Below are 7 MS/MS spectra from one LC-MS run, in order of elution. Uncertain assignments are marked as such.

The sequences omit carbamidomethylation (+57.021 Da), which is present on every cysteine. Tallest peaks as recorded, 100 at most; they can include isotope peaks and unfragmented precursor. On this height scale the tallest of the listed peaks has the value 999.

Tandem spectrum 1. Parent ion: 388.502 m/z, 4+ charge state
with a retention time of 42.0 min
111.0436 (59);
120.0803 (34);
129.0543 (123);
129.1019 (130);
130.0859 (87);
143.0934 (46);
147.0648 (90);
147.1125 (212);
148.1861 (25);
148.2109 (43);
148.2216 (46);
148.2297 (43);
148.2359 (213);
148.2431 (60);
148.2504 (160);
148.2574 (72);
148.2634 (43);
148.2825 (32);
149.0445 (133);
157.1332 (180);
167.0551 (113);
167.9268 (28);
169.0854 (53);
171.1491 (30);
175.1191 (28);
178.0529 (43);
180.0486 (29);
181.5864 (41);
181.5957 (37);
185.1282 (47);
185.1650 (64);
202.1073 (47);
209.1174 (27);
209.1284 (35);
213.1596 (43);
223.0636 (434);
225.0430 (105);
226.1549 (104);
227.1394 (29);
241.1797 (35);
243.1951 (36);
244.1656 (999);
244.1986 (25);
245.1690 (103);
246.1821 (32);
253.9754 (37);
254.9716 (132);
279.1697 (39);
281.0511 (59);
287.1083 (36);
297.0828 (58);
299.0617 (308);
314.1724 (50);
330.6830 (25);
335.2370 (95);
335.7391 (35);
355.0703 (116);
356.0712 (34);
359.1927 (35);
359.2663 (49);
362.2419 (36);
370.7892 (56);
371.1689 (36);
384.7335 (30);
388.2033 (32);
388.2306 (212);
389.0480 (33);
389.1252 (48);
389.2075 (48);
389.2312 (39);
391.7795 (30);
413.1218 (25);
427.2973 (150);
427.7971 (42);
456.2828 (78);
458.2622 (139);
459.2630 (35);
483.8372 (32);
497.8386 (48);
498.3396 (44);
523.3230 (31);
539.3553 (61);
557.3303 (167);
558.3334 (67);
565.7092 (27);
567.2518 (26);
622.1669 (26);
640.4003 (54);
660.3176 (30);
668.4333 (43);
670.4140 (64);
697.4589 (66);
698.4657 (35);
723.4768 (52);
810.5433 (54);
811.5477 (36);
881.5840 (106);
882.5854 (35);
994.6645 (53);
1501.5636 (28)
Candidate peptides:
* ALDLVKKLLVVDPK (0.99)
From protein: Serine/threonine-protein kinase Chk2 (CHEK2, O96017) | Order not shown by the fragments: A1-L2, D3-K6, K7-L8
Explained peaks:
147.1125,y1
244.1656,y2
359.1927,y3
458.2622,y4
557.3303,y5
279.1697,y5^2+
670.4140,y6
185.1282,b2
640.4003,b6
881.5840,b8
994.6645,b9
497.8386,b9^2+
129.1019,y1-H2O
130.0859,y1-NH3
226.1549,y2-H2O
227.1394,y2-NH3
157.1332,a2
314.1724,int. VVD
456.2828,int. DLVK
245.1690,y2 isotope
459.2630,y4 isotope
498.3396,b9^2+ isotope
558.3334,y5 isotope
882.5854,b8 isotope

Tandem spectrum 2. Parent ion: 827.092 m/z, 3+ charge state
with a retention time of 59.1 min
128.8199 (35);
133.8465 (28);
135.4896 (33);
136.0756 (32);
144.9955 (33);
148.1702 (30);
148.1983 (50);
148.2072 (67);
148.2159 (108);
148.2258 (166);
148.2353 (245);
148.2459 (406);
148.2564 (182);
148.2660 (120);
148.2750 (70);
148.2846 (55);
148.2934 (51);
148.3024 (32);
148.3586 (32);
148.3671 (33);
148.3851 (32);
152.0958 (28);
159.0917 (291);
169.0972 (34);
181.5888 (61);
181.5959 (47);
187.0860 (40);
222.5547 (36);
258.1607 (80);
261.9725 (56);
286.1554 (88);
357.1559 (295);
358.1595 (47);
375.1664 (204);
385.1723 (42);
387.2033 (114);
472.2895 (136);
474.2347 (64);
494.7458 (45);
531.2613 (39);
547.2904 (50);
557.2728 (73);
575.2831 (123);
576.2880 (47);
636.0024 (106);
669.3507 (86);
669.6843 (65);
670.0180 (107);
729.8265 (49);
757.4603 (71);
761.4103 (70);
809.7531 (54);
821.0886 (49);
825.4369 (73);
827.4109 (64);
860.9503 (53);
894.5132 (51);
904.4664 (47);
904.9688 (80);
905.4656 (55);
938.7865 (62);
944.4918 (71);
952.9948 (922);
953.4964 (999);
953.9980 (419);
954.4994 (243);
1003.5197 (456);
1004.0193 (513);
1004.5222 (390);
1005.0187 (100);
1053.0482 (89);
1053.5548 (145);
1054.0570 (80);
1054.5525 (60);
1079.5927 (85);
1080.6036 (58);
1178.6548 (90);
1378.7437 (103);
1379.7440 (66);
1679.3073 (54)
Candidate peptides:
* STWVTPSAEAAAEVNAHLTAPLSR (0.99)
Order not shown by the fragments: S1-W3, E9-A11, A12-E13, N15-A16, L18-A20, P21-R24
Explained peaks:
472.2895,y4
757.4603,y7
894.5132,y8
1079.5927,y10
1178.6548,y11
1378.7437,y13
825.4369,y16^2+
860.9503,y17^2+
904.4664,y18^2+
952.9948,y19^2+
1003.5197,y20^2+
1053.0482,y21^2+
375.1664,b3
474.2347,b4
575.2831,b5
944.4918,y19-NH3^2+
357.1559,b3-H2O
557.2728,b5-H2O
547.2904,a5
821.0886,prec-H2O^3+
169.0972,int. AP
258.1607,int. WV-CO
286.1554,int. WV
385.1723,int. PSAE
387.2033,int. TWV
159.0917,imm(W)
358.1595,b3-H2O isotope
576.2880,b5 isotope
904.9688,y18^2+ isotope
905.4656,y18^2+ 2nd isotope
953.4964,y19^2+ isotope
953.9980,y19^2+ 2nd isotope
954.4994,y19^2+ 3rd isotope
1004.0193,y20^2+ isotope
1004.5222,y20^2+ 2nd isotope
1005.0187,y20^2+ 3rd isotope
1053.5548,y21^2+ isotope
1054.0570,y21^2+ 2nd isotope
1054.5525,y21^2+ 3rd isotope
1080.6036,y10 isotope
1379.7440,y13 isotope

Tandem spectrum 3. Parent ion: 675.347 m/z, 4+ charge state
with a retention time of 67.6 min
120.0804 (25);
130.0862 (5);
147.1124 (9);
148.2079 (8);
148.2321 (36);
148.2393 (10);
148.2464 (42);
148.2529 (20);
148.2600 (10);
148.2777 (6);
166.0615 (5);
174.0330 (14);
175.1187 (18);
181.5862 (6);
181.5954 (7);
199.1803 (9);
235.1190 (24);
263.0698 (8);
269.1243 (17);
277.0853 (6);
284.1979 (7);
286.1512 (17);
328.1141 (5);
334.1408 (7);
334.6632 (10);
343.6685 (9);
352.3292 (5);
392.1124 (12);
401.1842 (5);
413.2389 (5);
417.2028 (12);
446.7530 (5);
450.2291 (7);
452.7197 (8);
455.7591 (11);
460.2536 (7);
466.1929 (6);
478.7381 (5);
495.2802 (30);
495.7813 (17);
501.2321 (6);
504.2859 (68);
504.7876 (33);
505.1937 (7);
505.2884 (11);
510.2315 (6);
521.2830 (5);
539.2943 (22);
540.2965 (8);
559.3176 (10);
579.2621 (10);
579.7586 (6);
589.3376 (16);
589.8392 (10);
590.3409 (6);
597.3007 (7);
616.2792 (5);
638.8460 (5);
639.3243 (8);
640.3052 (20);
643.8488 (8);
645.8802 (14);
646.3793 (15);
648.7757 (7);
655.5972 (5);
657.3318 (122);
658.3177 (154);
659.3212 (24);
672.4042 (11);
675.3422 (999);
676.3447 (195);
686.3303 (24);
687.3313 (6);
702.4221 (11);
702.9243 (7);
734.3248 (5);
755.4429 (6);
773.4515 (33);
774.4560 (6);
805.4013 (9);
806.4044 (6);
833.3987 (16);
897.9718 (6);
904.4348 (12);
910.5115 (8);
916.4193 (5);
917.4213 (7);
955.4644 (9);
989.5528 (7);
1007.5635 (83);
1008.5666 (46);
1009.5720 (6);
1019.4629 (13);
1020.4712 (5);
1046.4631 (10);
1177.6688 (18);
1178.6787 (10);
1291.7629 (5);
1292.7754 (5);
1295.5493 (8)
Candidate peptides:
* ERPGVM(ox)FADM(ox)ELIGIPHTIVLGDR (0.99)
Order not shown by the fragments: E1-R2, P3-V5, M10-E11, G14-I15, L21-D23
Explained peaks:
175.1187,y1
460.2536,y4
559.3176,y5
672.4042,y6
773.4515,y7
910.5115,y8
455.7591,y8^2+
1007.5635,y9
504.2859,y9^2+
1177.6688,y11
589.3376,y11^2+
645.8802,y12^2+
702.4221,y13^2+
897.9718,y16^2+
286.1512,b2
539.2943,b5
686.3303,b6
343.6685,b6^2+
833.3987,b7
417.2028,b7^2+
904.4348,b8
452.7197,b8^2+
1019.4629,b9
510.2315,b9^2+
1295.5493,b11
755.4429,y7-H2O
446.7530,y8-H2O^2+
989.5528,y9-H2O
495.2802,y9-H2O^2+
269.1243,b2-NH3
521.2830,b5-H2O
334.6632,b6-H2O^2+
955.4644,b9-CH4SO
501.2321,b9-H2O^2+
805.4013,a7
235.1190,int. PH
263.0698,int. DM(ox)
277.0853,int. M(ox)E
284.1979,int. LIG
334.1408,int. FAD
392.1124,int. DM(ox)E
401.1842,int. PGVM(ox)
413.2389,int. ELIG
505.1937,int. DM(ox)EL
120.0804,imm(F)
495.7813,y9-H2O^2+ isotope
504.7876,y9^2+ isotope
505.2884,y9^2+ 2nd isotope
540.2965,b5 isotope
589.8392,y11^2+ isotope
590.3409,y11^2+ 2nd isotope
646.3793,y12^2+ isotope
687.3313,b6 isotope
702.9243,y13^2+ isotope
774.4560,y7 isotope
806.4044,a7 isotope
1008.5666,y9 isotope
1009.5720,y9 2nd isotope
1020.4712,b9 isotope
1178.6787,y11 isotope

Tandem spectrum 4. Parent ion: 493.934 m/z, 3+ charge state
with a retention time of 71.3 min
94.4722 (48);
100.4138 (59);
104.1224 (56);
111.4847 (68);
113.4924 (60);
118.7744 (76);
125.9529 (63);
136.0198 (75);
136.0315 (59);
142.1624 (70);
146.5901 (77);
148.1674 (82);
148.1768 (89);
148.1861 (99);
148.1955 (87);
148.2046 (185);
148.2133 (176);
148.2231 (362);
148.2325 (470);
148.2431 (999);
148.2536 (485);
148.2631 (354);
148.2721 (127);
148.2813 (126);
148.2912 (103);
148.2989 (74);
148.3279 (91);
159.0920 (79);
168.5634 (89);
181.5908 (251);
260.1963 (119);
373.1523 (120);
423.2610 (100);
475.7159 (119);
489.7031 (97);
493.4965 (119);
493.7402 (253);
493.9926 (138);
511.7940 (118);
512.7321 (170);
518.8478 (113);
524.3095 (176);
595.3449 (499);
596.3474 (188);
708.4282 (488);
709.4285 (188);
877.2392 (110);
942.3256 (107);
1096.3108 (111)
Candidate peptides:
* WDAAQSLLATYIK (0.99)
Order not shown by the fragments: W1-A3, A4-L7, I12-K13
Explained peaks:
260.1963,y2
423.2610,y3
524.3095,y4
595.3449,y5
708.4282,y6
373.1523,b3
159.0920,imm(W)
596.3474,y5 isotope
709.4285,y6 isotope

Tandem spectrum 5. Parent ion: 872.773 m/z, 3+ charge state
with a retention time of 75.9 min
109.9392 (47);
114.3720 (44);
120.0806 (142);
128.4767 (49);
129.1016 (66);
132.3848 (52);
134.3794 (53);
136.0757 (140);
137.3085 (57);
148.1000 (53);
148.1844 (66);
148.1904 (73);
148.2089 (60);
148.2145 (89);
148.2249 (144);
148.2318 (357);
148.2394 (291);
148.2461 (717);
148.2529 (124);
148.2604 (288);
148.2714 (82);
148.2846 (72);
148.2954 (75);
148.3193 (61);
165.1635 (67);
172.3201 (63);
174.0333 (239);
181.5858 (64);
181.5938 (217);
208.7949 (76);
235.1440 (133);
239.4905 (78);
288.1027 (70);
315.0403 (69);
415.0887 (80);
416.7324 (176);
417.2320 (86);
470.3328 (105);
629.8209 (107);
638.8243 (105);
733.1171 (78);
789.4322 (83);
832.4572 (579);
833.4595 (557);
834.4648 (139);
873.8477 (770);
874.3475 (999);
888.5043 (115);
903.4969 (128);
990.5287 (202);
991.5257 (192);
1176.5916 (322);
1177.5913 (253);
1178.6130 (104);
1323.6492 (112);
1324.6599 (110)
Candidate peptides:
* YVGLNGAIVGM(ox)TTFGESAPAEQLFK (0.60)
* another sequence or form (0.40)
Explained peaks:
832.4572,y7
416.7324,y7^2+
903.4969,y8
990.5287,y9
1176.5916,y11
1323.6492,y12
129.1016,y1-H2O
235.1440,a2
120.0806,imm(F)
136.0757,imm(Y)
417.2320,y7^2+ isotope
833.4595,y7 isotope
834.4648,y7 2nd isotope
991.5257,y9 isotope
1177.5913,y11 isotope
1324.6599,y12 isotope

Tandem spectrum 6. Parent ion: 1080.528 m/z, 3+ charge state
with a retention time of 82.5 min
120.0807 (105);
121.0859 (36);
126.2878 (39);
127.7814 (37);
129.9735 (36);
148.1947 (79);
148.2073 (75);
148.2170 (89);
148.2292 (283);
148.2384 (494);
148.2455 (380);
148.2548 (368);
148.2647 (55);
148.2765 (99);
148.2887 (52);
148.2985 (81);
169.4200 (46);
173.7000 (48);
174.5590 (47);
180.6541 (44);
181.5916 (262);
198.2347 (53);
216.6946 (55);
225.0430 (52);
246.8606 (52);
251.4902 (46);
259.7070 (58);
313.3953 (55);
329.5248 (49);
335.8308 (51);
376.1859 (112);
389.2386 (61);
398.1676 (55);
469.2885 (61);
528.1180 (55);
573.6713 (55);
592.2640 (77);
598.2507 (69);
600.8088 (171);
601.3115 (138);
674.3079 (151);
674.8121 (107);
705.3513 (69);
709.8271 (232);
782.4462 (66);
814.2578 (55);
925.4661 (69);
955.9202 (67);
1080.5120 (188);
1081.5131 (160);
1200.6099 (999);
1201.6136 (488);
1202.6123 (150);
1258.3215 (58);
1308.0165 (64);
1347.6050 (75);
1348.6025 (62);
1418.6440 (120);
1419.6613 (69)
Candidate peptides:
* TTEM(ox)LLGEQDNVAFIDFVPGENAETLIEK (0.60)
* another sequence or form (0.40)
Explained peaks:
389.2386,y3
1200.6099,y11
600.8088,y11^2+
592.2640,b5
705.3513,b6
1347.6050,b12
1418.6440,b13
376.1859,int. FID
398.1676,int. PGEN
120.0807,imm(F)
601.3115,y11^2+ isotope
1201.6136,y11 isotope
1202.6123,y11 2nd isotope
1348.6025,b12 isotope

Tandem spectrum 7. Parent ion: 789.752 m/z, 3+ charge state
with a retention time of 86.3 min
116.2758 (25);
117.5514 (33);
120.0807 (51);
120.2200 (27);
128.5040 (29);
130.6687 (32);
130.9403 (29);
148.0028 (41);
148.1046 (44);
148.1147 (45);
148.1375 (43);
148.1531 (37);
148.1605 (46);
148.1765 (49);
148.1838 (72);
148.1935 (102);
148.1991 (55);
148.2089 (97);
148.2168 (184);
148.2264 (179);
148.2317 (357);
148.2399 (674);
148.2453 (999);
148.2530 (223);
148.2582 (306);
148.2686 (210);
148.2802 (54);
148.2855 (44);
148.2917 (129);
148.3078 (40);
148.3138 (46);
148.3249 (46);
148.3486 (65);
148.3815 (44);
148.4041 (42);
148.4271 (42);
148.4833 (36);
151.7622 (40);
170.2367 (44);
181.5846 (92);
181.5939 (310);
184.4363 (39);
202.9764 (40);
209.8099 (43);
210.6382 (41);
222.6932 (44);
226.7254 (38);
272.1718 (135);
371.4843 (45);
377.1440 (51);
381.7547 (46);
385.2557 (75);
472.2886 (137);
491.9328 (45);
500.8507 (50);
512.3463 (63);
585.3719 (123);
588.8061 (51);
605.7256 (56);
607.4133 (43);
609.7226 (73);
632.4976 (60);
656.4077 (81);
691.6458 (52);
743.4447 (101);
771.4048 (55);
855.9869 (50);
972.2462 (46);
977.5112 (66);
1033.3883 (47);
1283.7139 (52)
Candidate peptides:
* ATLLLLGM(ox)GLDEFSM(ox)SAISIPR (0.90)
Order not shown by the fragments: A1-L5, L6-F13, S14-M15, P21-R22
Explained peaks:
272.1718,y2
385.2557,y3
472.2886,y4
585.3719,y5
656.4077,y6
743.4447,y7
977.5112,y9
512.3463,b5
607.4133,b6-H2O
120.0807,imm(F)

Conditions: Proteins were subjected to digestion with trypsin. Spectra were acquired on Orbitrap Eclipse.